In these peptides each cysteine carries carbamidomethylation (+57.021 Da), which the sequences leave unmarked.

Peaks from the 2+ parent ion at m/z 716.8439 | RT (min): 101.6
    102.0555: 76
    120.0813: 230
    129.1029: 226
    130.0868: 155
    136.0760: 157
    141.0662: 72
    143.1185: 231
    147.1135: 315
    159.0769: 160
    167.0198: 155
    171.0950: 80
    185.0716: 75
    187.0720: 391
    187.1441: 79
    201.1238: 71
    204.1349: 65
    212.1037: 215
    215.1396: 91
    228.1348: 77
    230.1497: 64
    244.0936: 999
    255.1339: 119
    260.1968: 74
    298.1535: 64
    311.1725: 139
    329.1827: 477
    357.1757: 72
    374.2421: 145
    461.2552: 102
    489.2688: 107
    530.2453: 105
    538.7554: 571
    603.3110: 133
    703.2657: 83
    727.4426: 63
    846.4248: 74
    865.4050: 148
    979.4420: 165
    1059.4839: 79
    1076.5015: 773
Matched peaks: 147.1135 y1 +K, 260.1968 y2 +I, 374.2421 y3 +N, 489.2688 y4 +N(+0.98), 603.3110 y5 +N, 865.4050 y7 +FD, 979.4420 y8 +N, 1076.5015 y9 +P, 538.7554 y9²⁺, 187.0720 b2 +GE, 244.0936 b3 +G, 357.1757 b4 +L, 129.1029 y1-H2O, 130.0868 y1-NH3, 1059.4839 y9-NH3, 530.2453 y9-NH3²⁺, 159.0769 a2, 329.1827 a4, 212.1037 internal PN, 228.1348 internal NI, 703.2657 internal PNFDNN(+0.98), 102.0555 immonium E, 120.0813 immonium F
Candidate sequences:
#1 GEGLPNFDNN(+0.98)NIK - good, 90%
#2 GEGLPNFDNNN(+0.98)IK - speculative, 5%
Positional isomers that this scan does not fully resolve.
Modified residues: deamidation on N10
Formula: C61H93N17O23
Monoisotopic mass: 1431.6630 Da
Error: +7.1 ppm
Matched intensity: 77%
Cleavages seen: 10 of 12
Source protein: DnaJ homolog subfamily B member 11 (DNAJB11, Q9UBS4)
Measured neutral mass: 1431.673 Da

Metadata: Sample origin: Homo sapiens. Experimental condition: method: Q Exactive, LC-MS/MS. The protease here was trypsin. Peptides were fragmented with HCD.